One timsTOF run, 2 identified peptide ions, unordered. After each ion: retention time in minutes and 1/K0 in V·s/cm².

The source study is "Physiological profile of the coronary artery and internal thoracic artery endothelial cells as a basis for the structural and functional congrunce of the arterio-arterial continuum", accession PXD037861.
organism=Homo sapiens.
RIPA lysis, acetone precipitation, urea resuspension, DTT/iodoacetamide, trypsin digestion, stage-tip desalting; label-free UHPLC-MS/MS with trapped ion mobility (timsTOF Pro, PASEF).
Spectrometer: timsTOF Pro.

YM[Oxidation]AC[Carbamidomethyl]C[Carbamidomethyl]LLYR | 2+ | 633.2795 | 20.2 min | 0.962
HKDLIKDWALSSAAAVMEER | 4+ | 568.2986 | 31.5 min | 0.904